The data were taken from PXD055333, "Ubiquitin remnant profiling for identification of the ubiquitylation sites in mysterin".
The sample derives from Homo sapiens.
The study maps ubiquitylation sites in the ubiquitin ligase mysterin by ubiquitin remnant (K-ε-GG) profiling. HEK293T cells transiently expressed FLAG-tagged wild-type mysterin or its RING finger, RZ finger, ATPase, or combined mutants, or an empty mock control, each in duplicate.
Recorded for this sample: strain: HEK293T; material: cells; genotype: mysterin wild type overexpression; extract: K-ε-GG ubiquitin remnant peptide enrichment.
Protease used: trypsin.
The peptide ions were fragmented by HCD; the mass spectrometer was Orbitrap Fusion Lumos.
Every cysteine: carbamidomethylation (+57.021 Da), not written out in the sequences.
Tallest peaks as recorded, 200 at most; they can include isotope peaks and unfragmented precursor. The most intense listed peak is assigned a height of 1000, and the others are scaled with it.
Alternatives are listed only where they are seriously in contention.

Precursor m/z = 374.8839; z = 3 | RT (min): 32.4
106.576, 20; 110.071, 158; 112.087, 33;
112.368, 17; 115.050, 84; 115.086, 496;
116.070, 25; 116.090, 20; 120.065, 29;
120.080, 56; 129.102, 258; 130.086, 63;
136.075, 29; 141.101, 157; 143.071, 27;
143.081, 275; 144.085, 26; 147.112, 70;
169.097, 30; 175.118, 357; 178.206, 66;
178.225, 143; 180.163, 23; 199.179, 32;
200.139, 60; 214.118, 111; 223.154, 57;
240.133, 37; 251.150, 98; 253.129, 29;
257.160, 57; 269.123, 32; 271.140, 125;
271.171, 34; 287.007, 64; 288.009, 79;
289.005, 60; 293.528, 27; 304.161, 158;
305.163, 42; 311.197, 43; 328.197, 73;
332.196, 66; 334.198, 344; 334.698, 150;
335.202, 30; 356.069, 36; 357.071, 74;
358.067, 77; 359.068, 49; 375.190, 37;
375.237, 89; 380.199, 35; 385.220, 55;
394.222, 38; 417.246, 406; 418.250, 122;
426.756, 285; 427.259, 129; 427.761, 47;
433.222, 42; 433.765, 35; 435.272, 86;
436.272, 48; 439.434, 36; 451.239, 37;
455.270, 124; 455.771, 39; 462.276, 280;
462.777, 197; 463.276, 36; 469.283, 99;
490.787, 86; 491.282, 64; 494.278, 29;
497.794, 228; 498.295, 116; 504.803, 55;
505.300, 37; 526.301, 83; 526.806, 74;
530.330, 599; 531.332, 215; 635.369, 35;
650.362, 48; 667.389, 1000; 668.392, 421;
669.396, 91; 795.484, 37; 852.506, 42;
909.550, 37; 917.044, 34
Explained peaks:
y1 +R: 175.118
y2 +E: 304.161
y3 +I: 417.246
y4 +L: 530.330
y5 +H: 667.389
y5++: 334.198
y6++ +K[+114.0429]: 455.270
y7++ +A: 490.787
y8++ +A: 526.301
b2 +AA: 143.081
b3 +A: 214.118
y5-NH3: 650.362
a2: 115.086
internal HL-CO: 223.154
internal HL: 251.150
internal AAK[+114.0429]: 385.220
internal AK[+114.0429]H: 451.239
Imm-H: 110.071
Imm-R-NH3: 112.087
a2 M+1: 116.090
b2 M+1: 144.085
y2 M+1: 305.163
y5++ M+1: 334.698
y5++ M+2: 335.202
y3 M+1: 418.250
y6++ M+1: 455.771
y8++ M+1: 526.806
y4 M+1: 531.332
y5 M+1: 668.392
y5 M+2: 669.396
Proposed peptide: AAAK[+114.0429]HLIER (99%)
Modifications: a diglycine remnant of ubiquitin on K4 | Molecular formula: C48H83N17O14 | Backbone bonds with an ion: 8 of 8 | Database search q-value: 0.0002 | Protein: Ubiquitin-protein ligase E3A (UBE3A, Q05086) | Species: Homo sapiens | Neutral mass: 1121.630 Da | Order not fixed by the main ion series: none